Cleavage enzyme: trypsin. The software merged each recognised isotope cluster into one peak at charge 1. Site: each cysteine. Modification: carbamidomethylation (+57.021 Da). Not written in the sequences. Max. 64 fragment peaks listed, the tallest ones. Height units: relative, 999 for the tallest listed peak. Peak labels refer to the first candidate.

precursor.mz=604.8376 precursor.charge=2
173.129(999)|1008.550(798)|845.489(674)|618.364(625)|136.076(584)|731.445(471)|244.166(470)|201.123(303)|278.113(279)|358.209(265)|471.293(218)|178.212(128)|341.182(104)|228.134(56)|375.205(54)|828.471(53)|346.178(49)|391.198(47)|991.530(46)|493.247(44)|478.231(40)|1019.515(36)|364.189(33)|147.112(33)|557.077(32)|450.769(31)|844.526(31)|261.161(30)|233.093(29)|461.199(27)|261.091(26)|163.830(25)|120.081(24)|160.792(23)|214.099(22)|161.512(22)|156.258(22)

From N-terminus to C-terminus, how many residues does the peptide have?
A total of 10 residues.

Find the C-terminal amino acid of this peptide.
The residue is lysine (K).

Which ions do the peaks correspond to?
147.112: y1 +K; 244.166: y2 +P; 358.209: y3 +N; 471.293: y4 +L; 618.364: y5 +F; 731.445: y6 +L; 845.489: y7 +N; 1008.550: y8 +Y; 201.123: b2 +SL; 364.189: b3 +Y; 478.231: b4 +N; 341.182: y3-NH3; 828.471: y7-NH3; 991.530: y8-NH3; 346.178: b3-H2O; 461.199: b4-NH3; 173.129: a2; 228.134: NL internal; 261.161: LF internal; 278.113: YN internal; 375.205: NLF internal; 391.198: LYN internal; 120.081: immonium F; 136.076: immonium Y

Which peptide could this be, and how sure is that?
SLYNLFLNPK (high, 99%)

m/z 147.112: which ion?
Peak at m/z 147.112, assigned y1: the last residue (K), charge 1+.

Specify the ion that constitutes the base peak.
mz=173.129; ion=a2; description=the first 2 residues (SL), charge 1+, minus CO

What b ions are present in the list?
b2, b3 and b4.

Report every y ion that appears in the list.
y1, y2, y3, y4, y5, y6, y7 and y8.